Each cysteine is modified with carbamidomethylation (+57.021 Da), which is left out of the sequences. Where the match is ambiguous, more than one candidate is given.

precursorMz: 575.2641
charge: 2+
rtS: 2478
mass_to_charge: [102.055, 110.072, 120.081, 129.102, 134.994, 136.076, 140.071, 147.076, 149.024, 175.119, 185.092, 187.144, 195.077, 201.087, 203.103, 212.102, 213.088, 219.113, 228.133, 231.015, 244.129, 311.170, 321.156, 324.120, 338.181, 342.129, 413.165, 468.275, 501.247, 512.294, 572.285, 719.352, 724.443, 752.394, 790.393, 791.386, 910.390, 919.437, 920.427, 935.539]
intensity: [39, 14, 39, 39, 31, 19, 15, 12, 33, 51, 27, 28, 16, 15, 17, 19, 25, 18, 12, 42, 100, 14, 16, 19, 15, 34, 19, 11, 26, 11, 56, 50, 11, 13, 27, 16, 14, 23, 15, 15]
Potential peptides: {"ETEAFAYYR": "confident, 99%"}
Mods: none
Molecular formula: C53H72N12O17
Bonds covered: 7 of 8
Protein: MAX gene-associated protein (Mga, A2AWL7)
Residues: 2356-2364
Species: Mus musculus
Order not shown by the fragments: E1-T2
Peak annotations: y4 572.285 | y1 175.119 | y5 719.352 | a1 102.055 | Imm-F 120.081 | b3-H2O 342.129 | y6 790.393 | y3 501.247 | b2-H2O 213.088 | y7 919.437 | b4-H2O 413.165 | Imm-Y 136.076 | internal AF 219.113 | a2 203.103 | y2-NH3 321.156 | y2 338.181 | internal EA 201.087

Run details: This one is from Mus musculus. Sample details: material: embryonic stem cells; silac mix: Tet1 FLAG IP (light) vs empty vector IP (heavy). The peptides result from digestion with trypsin. Fragmentation: HCD; instrument: LTQ Orbitrap Velos.